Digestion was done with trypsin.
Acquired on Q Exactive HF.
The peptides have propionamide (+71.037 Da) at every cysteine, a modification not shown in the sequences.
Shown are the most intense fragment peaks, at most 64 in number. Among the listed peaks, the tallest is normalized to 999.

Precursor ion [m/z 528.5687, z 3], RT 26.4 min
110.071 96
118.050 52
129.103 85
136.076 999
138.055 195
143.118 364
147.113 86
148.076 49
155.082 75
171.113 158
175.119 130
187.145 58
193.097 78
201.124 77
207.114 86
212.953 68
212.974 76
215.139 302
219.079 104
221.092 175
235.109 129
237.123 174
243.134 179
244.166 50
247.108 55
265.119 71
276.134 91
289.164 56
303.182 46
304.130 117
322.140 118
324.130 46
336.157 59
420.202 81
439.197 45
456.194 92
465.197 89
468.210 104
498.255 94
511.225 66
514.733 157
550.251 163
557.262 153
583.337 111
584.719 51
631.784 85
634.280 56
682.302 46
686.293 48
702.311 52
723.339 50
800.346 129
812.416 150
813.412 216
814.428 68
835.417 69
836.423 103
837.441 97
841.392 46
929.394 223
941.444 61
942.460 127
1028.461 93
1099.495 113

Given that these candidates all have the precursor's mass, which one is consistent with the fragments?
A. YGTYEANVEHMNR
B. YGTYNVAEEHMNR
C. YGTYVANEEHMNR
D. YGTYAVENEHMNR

Which one? D, YGTYAVENEHMNR. Matching the b and y ions to the spectrum gives 11 for A, 11 for B, 13 for C and 15 for D.

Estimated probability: 99%
Matched peaks: 110.071: imm(H), 136.076: imm(Y), 143.118: internal AV-CO, 171.113: internal AV, 175.119: y1, 193.097: a2, 207.114: internal YA-CO, 221.092: b2, 235.109: internal YA, 237.123: internal TY-CO, 247.108: internal TY-H2O, 265.119: internal TY, 289.164: y2, 304.130: b3-H2O, 322.140: b3, 336.157: internal TYA, 420.202: y3, 456.194: y7-H2O++, 465.197: y7++, 514.733: y8++, 550.251: y9++, 557.262: y4, 631.784: y10++, 682.302: y11++, 702.311: y12-NH3++, 800.346: y6, 929.394: y7, 1028.461: y8, 1099.495: y9